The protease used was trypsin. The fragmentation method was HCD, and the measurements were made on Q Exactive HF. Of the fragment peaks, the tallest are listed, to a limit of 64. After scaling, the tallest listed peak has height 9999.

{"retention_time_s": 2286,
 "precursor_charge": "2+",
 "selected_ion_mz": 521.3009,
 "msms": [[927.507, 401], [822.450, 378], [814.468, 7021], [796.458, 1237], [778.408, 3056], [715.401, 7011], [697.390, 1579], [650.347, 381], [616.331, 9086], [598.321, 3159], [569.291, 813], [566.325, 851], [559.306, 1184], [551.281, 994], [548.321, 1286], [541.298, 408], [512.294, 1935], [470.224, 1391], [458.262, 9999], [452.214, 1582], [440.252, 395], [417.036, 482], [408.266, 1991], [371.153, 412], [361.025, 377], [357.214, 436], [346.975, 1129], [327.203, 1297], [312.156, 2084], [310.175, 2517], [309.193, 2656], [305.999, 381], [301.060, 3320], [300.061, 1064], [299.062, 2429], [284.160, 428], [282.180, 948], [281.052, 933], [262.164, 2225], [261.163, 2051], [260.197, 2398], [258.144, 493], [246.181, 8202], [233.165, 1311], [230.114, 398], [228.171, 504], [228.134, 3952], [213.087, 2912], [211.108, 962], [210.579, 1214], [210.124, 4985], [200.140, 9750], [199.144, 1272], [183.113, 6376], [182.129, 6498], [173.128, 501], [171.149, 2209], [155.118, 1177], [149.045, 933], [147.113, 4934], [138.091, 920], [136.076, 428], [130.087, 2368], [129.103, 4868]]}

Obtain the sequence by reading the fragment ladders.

With m/z 521.3009 and charge 2+, the precursor has a neutral mass of 1040.587 Da.

From a start of water plus a proton (19.018), the y ions read from the C-terminal end:
y1 147.113: +128.095 = K
y2 246.181: +99.068 = V
y4 458.262: +212.081 = a gap that fits D + P (order open)
y5 559.306: +101.044 = T
y6 616.331: +57.025 = G
y7 715.401: +99.070 = V
y8 814.468: +99.067 = V
Last y ion to whole peptide (MH+): 227.13 = a gap that fits A + R, or L/I + N, or Q + V (order open)

We read the b series from the N-terminus, starting from a proton (1.007):
b2 228.134: +227.127 = a gap that fits A + R, or L/I + N, or Q + V (order open)
b3 327.203: +99.069 = V

Combined: [gap 227.127]VVGT[gap 212.081]VK. These steps give only the mass of each gap.

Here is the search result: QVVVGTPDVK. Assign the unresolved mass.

Gap 227.127 -> QV (227.127)
Gap 212.081 -> PD (212.080)
The peptide's calculated mass is 1040.587 Da.

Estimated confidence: 99%
Peak identities: 129.103 -> y1-18 | 130.087 -> y1-17 | 147.113 -> y1 | 171.149 -> VV-28 internal | 199.144 -> VV internal | 200.140 -> a2 | 210.124 -> b2-18 | 211.108 -> b2-17 | 213.087 -> PD internal | 228.134 -> b2 | 228.171 -> y2-18 | 246.181 -> y2 | 258.144 -> VGT internal | 309.193 -> b3-18 | 310.175 -> b3-17 | 312.156 -> PDV internal | 327.203 -> b3 | 357.214 -> VVGT internal | 408.266 -> b4-18 | 440.252 -> y4-18 | 458.262 -> y4 | 512.294 -> p-18^2+ | 541.298 -> y5-18 | 559.306 -> y5 | 566.325 -> b6-18 | 598.321 -> y6-18 | 616.331 -> y6 | 697.390 -> y7-18 | 715.401 -> y7 | 778.408 -> b8-18 | 796.458 -> y8-18 | 814.468 -> y8